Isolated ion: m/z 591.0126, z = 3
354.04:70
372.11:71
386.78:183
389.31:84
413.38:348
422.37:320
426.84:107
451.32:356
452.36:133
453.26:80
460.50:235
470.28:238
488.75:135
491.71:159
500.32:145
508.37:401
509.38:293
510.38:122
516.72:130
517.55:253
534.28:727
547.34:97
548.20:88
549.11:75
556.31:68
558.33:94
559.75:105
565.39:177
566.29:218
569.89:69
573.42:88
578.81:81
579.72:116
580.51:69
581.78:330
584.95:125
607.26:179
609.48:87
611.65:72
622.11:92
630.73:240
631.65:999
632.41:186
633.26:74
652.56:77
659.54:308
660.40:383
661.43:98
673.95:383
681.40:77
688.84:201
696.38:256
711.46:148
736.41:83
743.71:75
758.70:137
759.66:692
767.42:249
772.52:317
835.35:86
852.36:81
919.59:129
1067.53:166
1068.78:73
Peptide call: (tmtpro)-AGLILFGNDDK(tmtpro)
Assignment confidence: 99%
PTMs: a TMTpro tag on the N-terminus and a TMTpro tag on K11 | Calculated mass: 1770.0173 Da | Precursor error: -0.7 ppm | Explained intensity: 20% | Bond coverage: 7 of 10 | Protein: Cytosolic 10-formyltetrahydrofolate dehydrogenase (ALDH1L1, O75891) | Order taken from the database: A1-I4
Marked peaks: 386.78 (b5^2), 426.84 (y5^2), 451.32 (y1), 452.36 (y1 isotope), 460.50 (b6^2), 488.75 (b7^2), 500.32 (y6^2), 566.29 (y2), 659.54 (b4), 681.40 (y3), 772.52 (b5), 852.36 (y5), 919.59 (b6)

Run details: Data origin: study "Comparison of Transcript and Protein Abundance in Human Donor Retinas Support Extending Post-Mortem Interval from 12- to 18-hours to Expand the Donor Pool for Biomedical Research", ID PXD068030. The origin of the sample is Homo sapiens. Recorded for this sample: material: retina (macular punch inferior to fovea); mixed in multiplex: post-mortem interval 12 h and 18 h, 7 donors; fraction: high pH fraction 33% acetonitrile. The protein sample was treated with trypsin for digestion. Instrument: Orbitrap Eclipse, CID. MS2 resolution: low (0.5 m/z tolerance).